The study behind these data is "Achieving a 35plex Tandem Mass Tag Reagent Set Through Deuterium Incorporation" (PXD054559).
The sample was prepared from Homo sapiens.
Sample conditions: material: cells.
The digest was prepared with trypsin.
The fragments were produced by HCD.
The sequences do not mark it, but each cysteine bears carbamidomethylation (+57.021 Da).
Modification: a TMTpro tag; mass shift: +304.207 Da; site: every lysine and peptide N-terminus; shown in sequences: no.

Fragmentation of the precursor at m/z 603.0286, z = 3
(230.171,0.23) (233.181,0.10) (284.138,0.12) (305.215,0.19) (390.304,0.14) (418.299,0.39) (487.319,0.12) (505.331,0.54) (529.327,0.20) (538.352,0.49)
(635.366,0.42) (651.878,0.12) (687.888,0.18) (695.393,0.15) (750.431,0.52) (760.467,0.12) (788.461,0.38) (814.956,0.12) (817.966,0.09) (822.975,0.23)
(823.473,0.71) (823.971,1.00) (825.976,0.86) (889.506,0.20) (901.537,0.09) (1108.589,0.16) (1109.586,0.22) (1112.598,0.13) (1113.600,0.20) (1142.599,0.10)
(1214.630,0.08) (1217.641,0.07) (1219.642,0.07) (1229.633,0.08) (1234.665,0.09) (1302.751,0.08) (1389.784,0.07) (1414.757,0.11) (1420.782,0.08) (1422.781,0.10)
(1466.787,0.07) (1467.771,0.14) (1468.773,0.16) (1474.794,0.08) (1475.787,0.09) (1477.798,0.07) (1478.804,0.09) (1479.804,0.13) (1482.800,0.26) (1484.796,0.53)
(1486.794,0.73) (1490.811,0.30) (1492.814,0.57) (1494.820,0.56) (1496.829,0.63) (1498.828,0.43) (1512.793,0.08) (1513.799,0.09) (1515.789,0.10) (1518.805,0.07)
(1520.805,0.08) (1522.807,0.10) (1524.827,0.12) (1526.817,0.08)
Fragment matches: 538.352 y2, 750.431 y4, 1302.751 y8, 651.878 y8^2, 1389.784 y9, 695.393 y9^2, 418.299 b1, 505.331 b2, 788.461 b4, 901.537 b5, 529.327 b6^2, 635.366 b8^2, 889.506 y5-NH3, 487.319 b2-H2O, 390.304 a1, 760.467 a4, 305.215 intact tag
Candidate: LSPWIRPDSK (confidence 99%)
Formula: C71[13C]14H137N17[15N]4O21
Calculated monoisotopic mass: 1806.0649 Da
Error: -0.5 ppm
Matched intensity: 28%
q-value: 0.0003
Source protein: Protein arginine N-methyltransferase 5 (PRMT5, O14744)
Location: 86-95
Species: Homo sapiens
Residues the ladder does not order: P3-W4, P7-D8, S9-K10